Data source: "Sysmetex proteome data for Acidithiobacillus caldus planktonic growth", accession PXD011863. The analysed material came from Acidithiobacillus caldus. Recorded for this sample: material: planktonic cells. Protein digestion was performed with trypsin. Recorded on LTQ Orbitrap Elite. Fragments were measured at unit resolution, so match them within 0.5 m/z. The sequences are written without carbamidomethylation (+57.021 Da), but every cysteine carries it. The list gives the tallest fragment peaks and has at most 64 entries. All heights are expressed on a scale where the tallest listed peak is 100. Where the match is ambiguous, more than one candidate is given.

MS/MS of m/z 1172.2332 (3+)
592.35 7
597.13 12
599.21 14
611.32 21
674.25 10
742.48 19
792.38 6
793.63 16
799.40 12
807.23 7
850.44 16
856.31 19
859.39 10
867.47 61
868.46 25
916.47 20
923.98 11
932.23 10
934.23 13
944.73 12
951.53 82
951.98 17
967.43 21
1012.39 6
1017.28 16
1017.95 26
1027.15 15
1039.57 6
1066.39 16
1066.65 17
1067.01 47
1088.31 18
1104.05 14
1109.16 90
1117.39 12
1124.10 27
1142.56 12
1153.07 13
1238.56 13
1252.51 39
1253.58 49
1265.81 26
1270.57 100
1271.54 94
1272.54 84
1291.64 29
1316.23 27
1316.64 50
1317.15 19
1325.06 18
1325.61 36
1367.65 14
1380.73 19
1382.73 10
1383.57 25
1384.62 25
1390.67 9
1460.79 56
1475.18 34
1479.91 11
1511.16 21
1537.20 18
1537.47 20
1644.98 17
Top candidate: VSPLGNPAMPMPVPMPTLAMVLPGMEGMATAMM(+15.99)K
Match probability: 0.25
Competing matches: VSPLGNPAMPMPVPMPTLAMVLPGMEGMATAM(+15.99)MK, 0.25; VSPLGNPAMPMPVPMPTLAMVLPGMEGM(+15.99)ATAMMK, 0.10
Positional isomers that this scan does not fully resolve.
Precursor neutral mass: 3513.678 Da
What each peak is for the first candidate: 799.40 y7 | 807.23 y15++ | 850.44 b9-NH3 or b17-H2O++ | 856.31 y8 | 859.39 b17++ | 867.47 b9 | 868.46 b9 isotope | 951.53 b19++ | 967.43 y9-H2O | 1017.28 b20++ | 1067.01 b21++ | 1265.81 b25++ | 1270.57 y12 | 1271.54 y12 isotope | 1291.64 b13 | 1325.06 y25++ | 1383.57 y13 | 1384.62 y13 isotope